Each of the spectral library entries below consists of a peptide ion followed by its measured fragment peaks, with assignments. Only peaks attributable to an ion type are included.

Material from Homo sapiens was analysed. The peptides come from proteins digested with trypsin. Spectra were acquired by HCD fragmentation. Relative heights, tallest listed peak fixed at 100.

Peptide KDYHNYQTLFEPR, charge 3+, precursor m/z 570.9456
110.072	7	imm(H)
120.081	6	imm(F)
136.076	18	imm(Y)
158.093	2	y1-NH3
175.119	13	y1
244.129	2	b2
252.108	4	internal-HN
255.145	14	y2-NH3
272.171	100	y2
277.118	2	internal-FE
292.128	3	internal-YQ
301.130	7	internal-YH
321.138	10	b5-NH3²⁺
329.651	5	b5²⁺
401.215	7	y3
402.668	6	b6-NH3²⁺
411.180	9	b6²⁺
415.171	5	internal-YHN
416.158	5	internal-DYH
466.698	6	b7-NH3²⁺
475.208	2	b7²⁺
516.729	7	b8-H2O²⁺
517.228	8	b8-H2O²⁺ M+1
525.737	4	b8²⁺
526.239	6	b4-H2O
527.225	2	b4-NH3
530.199	3	internal-DYHN
544.251	11	b4
548.283	44	y4
641.267	7	b5-NH3
658.295	2	b5
661.367	25	y5
762.412	36	y6
804.328	2	b6-NH3
821.352	6	b6
872.467	2	y7-H2O
873.454	6	y7-NH3
890.471	8	y7
949.412	2	b7
Confidence in the match: 99%

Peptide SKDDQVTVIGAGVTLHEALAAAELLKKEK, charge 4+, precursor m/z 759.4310
129.102	100	y1-H2O
147.113	15	y1
171.113	15	internal-IG
173.129	22	internal-VT-CO
185.165	29	internal-VI-CO
201.124	14	internal-VT
213.160	40	internal-VI
216.135	19	b2
242.186	12	internal-LK
257.198	16	internal-KK
276.156	13	y2
359.121	17	internal-DDQ
378.680	21	b7-H2O²⁺
387.687	12	b7²⁺
404.251	27	y3
428.214	15	b8-H2O²⁺
446.189	14	b4
514.336	12	y4-H2O
532.344	29	y4
574.249	21	b5
645.429	26	y5
673.318	38	b6
756.355	28	b7-H2O
774.365	31	b7
775.949	41	y14²⁺
832.490	20	y15²⁺
855.428	12	b8-H2O
873.434	66	b8
883.017	26	y16²⁺
887.564	21	y7
911.478	21	b18²⁺
958.604	15	y8
961.065	22	y18²⁺
963.533	14	b28³⁺
986.523	17	b9
996.587	21	y19²⁺
1016.094	15	y20-H2O²⁺
1025.091	82	y20²⁺
1039.056	14	b21²⁺
1072.633	13	y21-H2O²⁺
1081.629	31	y21²⁺
1082.135	48	y21²⁺ M+1
1100.680	13	y10
1171.608	12	b12
1213.761	15	y11
1413.858	16	y13
1414.854	21	y13 M+1
1550.912	22	y14
Confidence in the match: 99%